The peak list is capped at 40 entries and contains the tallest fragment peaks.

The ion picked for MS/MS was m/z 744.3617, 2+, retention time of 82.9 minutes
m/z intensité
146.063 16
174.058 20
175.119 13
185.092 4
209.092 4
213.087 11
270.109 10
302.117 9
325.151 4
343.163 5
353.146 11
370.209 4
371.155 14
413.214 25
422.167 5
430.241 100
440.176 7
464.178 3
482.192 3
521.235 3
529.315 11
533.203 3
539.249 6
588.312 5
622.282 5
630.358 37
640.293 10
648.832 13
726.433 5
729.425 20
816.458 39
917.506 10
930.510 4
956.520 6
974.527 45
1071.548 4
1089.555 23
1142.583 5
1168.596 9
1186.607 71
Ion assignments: 175.119 y1 +R, 430.241 y4 +PGT, 529.315 y5 +V, 630.358 y6 +T, 729.425 y7 +V, 816.458 y8 +S, 917.506 y9 +T, 974.527 y10 +G, 1089.555 y11 +D, 1186.607 y12 +P, 174.058 b1 +[+42.0106]-M, 302.117 b2 +Q, 413.214 y4-NH3, 956.520 y10-H2O, 1071.548 y11-H2O, 1168.596 y12-H2O, 648.832 y13-H2O^2, 146.063 a1, 185.092 int. PD-CO, 213.087 int. PD, 270.109 int. PDG, 371.155 int. PDGT
Putative peptide: [+42.0106]-MQPDGTSVTVPGTR
Assignment confidence: firm, 99%
Formula: C61H102N18O23S | Monoisotopic mass: 1486.7086 Da | Precursor error: +0.2 ppm | Matched intensity: 85% | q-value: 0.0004 | Organism: Mus musculus | Residues the ladder does not order: P11-T13

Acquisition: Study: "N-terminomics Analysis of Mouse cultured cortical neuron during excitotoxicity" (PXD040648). This one is from Mus musculus. Sample details: strain: C57BL/6; material: primary cortical neurons (embryonic, 7 days in vitro); medium: neurobasal medium with B27; extract: N-terminal peptide enrichment (TAILS); fraction: fraction 1. The digest was prepared with trypsin. Note that the data were acquired on LTQ Orbitrap with HCD fragmentation.